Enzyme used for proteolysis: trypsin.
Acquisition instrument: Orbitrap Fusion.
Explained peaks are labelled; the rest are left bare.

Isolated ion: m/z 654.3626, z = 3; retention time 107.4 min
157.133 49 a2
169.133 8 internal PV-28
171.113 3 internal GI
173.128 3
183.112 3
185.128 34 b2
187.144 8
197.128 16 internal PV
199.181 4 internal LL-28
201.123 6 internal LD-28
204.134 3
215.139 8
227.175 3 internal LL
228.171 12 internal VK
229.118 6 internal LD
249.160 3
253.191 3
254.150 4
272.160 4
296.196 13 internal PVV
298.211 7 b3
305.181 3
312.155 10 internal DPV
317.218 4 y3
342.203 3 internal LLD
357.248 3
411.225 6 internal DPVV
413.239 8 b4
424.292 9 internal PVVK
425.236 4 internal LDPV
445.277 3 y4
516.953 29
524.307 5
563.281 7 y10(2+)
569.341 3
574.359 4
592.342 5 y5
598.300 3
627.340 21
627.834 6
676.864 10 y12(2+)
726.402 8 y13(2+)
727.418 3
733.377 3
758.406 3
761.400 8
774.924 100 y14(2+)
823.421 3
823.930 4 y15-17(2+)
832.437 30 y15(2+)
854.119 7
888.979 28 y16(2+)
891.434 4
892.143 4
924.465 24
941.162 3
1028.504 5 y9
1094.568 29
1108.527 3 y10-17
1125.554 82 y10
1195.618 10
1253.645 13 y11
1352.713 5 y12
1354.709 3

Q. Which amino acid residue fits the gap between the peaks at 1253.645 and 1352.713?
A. The residue mass of valine (V) is 99.068, which matches the gap of 99.068.

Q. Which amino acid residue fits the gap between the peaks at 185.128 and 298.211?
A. The spacing comes out at 113.083. That corresponds to leucine or isoleucine (L/I), residue mass 113.084.

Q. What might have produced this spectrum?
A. {"ALLDPVVKPGSYEFQGIK": 0.99}

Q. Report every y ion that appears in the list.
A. y3, y4, y5, y9, y10, y11, y12, y13, y14, y15 and y16.

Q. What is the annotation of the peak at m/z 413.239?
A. m/z 413.239 is due to b4, that is, the first 4 residues (ALLD), charge 1+.